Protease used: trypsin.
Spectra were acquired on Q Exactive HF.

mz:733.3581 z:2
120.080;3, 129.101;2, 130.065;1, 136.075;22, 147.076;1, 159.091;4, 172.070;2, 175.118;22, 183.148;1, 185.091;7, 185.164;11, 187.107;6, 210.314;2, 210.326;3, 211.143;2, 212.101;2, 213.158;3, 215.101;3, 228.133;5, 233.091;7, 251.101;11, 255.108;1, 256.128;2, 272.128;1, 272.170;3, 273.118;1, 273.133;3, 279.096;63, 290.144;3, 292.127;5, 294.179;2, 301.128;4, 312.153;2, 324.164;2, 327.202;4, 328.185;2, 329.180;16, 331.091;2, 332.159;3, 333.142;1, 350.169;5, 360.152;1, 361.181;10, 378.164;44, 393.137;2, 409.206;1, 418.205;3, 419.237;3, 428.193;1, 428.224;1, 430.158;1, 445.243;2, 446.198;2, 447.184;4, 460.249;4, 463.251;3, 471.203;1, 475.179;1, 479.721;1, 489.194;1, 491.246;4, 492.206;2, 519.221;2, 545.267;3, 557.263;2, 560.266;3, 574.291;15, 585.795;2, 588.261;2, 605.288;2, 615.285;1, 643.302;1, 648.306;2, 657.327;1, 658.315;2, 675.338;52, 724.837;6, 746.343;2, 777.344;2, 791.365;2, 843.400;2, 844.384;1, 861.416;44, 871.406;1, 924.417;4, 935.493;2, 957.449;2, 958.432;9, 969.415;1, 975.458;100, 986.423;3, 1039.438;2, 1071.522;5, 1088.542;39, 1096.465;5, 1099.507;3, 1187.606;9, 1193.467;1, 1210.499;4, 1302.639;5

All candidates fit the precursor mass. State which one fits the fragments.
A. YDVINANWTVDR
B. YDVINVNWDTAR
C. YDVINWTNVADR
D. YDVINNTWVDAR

C fits best. Matched b and y ions: 11 for A, 11 for B, 16 for C and 12 for D.

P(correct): 0.99
Annotated peaks: 136.075 is immonium Y, 159.091 is immonium W, 175.118 is y1, 185.164 is int VI-CO, 187.107 is int DV-CO, 213.158 is int VI, 215.101 is int DV, 228.133 is int IN, 251.101 is a2, 273.118 is y2-NH3, 273.133 is int NW-CO, 279.096 is b2, 290.144 is y2, 301.128 is int NW, 327.202 is int VIN, 328.185 is int DVI, 350.169 is a3, 360.152 is b3-H2O, 361.181 is y3, 378.164 is b3, 460.249 is y4, 463.251 is a4, 479.721 is y8-NH3^2+, 491.246 is b4, 557.263 is y5-NH3, 574.291 is y5, 585.795 is y10-NH3^2+, 588.261 is b5-NH3, 605.288 is b5, 643.302 is y11-NH3^2+, 657.327 is y6-H2O, 658.315 is y6-NH3, 675.338 is y6, 724.837 is precursor-NH3^2+, 791.365 is b6, 843.400 is y7-H2O, 844.384 is y7-NH3, 861.416 is y7, 957.449 is y8-H2O, 958.432 is y8-NH3, 975.458 is y8, 1071.522 is y9-NH3, 1088.542 is y9, 1187.606 is y10, 1302.639 is y11